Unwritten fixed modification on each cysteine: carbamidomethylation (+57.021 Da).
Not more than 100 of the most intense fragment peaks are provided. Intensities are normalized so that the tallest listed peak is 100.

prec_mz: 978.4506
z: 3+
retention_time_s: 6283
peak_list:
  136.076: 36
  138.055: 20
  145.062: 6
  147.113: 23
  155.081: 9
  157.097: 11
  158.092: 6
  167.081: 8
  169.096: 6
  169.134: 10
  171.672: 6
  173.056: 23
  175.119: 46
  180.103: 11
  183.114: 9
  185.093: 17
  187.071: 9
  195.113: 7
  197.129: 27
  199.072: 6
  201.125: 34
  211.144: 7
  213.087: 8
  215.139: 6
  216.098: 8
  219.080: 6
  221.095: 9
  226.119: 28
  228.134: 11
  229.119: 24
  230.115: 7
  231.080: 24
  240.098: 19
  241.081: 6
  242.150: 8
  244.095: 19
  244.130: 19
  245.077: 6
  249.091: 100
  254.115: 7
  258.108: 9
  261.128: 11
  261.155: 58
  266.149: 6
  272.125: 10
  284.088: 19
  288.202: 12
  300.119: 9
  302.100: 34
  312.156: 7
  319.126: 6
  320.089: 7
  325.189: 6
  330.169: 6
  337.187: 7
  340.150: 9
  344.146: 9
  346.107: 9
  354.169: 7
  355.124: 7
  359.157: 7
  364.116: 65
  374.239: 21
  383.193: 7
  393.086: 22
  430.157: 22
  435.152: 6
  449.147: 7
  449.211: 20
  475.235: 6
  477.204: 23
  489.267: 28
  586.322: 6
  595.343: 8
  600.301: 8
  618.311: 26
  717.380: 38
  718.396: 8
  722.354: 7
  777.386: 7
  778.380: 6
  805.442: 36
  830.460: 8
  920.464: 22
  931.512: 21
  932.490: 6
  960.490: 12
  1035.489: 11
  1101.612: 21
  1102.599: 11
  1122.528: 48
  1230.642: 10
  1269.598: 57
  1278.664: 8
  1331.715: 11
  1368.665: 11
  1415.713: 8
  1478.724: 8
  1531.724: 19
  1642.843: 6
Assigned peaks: 175.119 y1 +R, 288.202 y2 +I, 805.442 y7, 920.464 y8 +D, 1035.489 y9 +D, 1122.528 y10 +S, 1269.598 y11 +F, 1368.665 y12 +V, 1531.724 y13 +Y, 173.056 b2 +DG, 302.100 b3 +E, 430.157 b4 +Q, 158.092 y1-NH3, 284.088 b3-H2O, 145.062 a2, 312.156 internal-SEL-H2O, 330.169 internal-SEL, 359.157 internal-DDK, 136.076 immonium Y
Hits:
  DGEQIENEEDDKYVFSDDSSELTIR | 0.99
Modifications: none
Theoretical neutral mass: 2932.2734 Da
Mass error: +19.3 ppm
Explained intensity: 27%
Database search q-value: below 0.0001
Probable second peptide in the scan: M[Oxidation]TDIM[Oxidation]TEGITIVEDINK (2+, m/z 977.97): 147.113 y1, 249.091 b2, 261.155 y2, 364.116 b3, 374.239 y3, 477.204 b4, 489.267 y4, 618.311 y5, 717.380 y6, 830.460 y7, 931.512 y8, 1101.612 y10, 1331.715 y12

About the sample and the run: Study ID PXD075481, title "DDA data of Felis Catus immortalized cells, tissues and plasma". Source species: Felis catus. Recorded for this sample: material: brain tissue; health: healthy. The proteins had been digested by trypsin. Precursors were fragmented using HCD; instrument: Q Exactive HF.